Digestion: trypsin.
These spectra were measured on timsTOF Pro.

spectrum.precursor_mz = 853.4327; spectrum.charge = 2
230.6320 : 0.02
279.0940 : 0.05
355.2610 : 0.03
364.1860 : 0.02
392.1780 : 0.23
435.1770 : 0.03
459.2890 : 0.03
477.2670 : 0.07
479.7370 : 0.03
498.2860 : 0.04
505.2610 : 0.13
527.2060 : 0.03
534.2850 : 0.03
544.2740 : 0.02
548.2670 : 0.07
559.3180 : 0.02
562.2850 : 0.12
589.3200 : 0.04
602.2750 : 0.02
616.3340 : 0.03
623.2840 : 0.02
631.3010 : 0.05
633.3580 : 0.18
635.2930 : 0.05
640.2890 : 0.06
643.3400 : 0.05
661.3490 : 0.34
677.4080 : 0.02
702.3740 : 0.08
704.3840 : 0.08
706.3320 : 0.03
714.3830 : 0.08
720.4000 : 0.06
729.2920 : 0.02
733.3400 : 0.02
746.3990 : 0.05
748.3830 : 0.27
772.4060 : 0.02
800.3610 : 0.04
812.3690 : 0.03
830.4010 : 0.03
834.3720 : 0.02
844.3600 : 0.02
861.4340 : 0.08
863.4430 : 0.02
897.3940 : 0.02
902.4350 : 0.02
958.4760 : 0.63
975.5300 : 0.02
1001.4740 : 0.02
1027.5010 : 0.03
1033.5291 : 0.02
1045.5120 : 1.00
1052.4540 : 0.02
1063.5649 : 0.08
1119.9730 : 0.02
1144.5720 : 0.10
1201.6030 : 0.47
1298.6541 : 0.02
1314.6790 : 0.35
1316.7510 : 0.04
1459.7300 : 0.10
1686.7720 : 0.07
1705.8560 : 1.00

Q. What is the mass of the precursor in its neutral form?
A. Neutral mass = 2 × (m/z − 1.00728) = 1704.851 Da.

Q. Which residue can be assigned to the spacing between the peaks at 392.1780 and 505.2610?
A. gap=113.0830; residue=leucine or isoleucine (L/I); residue mass=113.0841

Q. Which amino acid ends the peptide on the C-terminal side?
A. K, that is, lysine.

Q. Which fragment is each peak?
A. 459.2890 is y4, 746.3990 is y7 +ASE, 861.4340 is y8 +D, 958.4760 is y9 +P, 479.7370 is y9²⁺, 1045.5120 is y10 +S, 1144.5720 is y11 +V, 1201.6030 is y12 +G, 1314.6790 is y13 +L, 714.3830 is y14²⁺ +I, 279.0940 is b2 +YD, 392.1780 is b3 +I, 505.2610 is b4 +L, 562.2850 is b5 +G, 661.3490 is b6 +V, 748.3830 is b7 +S, 1027.5010 is y10-H2O, 544.2740 is b5-H2O, 643.3400 is b6-H2O, 364.1860 is a3, 477.2670 is a4, 534.2850 is a5, 633.3580 is a6, 1705.8560 is p

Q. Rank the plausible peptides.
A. YDILGVSPDASEAQLK
P(correct): 99%
Lower-ranked matches: -

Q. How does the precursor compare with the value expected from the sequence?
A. The theoretical value, m/z 853.4358, yields a relative error of -3.6 ppm.

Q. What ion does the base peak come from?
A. It is y10 at m/z 1045.5120: the last 10 residues (SPDASEAQLK), charge 1+.

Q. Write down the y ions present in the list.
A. y4, y7, y8, y9, y10, y11, y12, y13 and y14.

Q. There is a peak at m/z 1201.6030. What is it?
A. The peak at m/z 1201.6030 is y12: the last 12 residues (GVSPDASEAQLK), charge 1+.